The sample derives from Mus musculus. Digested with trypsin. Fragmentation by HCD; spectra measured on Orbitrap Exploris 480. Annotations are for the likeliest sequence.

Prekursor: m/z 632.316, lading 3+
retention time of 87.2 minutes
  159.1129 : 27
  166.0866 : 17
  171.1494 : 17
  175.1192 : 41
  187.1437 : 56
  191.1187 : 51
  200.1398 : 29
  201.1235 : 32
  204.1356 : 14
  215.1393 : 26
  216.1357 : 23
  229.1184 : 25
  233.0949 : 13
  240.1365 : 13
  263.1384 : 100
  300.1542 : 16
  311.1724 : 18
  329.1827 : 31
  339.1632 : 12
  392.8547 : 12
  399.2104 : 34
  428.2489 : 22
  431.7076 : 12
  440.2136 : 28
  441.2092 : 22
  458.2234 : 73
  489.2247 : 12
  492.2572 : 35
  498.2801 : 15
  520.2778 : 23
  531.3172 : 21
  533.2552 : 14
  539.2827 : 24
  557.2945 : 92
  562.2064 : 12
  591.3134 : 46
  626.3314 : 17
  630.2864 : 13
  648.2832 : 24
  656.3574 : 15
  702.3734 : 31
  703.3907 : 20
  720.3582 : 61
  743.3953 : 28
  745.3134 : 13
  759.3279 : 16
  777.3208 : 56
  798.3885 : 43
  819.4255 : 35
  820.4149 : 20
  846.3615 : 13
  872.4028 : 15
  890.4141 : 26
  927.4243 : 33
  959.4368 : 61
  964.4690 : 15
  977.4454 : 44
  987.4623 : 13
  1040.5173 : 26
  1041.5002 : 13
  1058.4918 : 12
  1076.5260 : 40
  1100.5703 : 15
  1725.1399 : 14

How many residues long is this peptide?
Residues: 17.

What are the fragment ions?
166.0866 y1 +F | 263.1384 y2 +P | 520.2778 y4 +KE | 591.3134 y5 +A | 720.3582 y6 +E | 819.4255 y7 +V | 216.1357 b2 +SK | 533.2552 b5 +DTT | 648.2832 b6 +D | 777.3208 b7 +E | 890.4141 b8 +L | 977.4454 b9 +S | 489.2247 b9(2+) | 1076.5260 b10 +V | 872.4028 b8-H2O | 959.4368 b9-H2O | 1058.4918 b10-H2O | 300.1542 internal VEA | 311.1724 internal EAK-H2O | 329.1827 internal EAK | 428.2489 internal VEAK | 458.2234 internal EAKE

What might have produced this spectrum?
SKDTTDELSVVEAKEPF
Certainty: 99%

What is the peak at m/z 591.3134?
m/z 591.3134 = y5; the last 5 residues (AKEPF), charge 1+.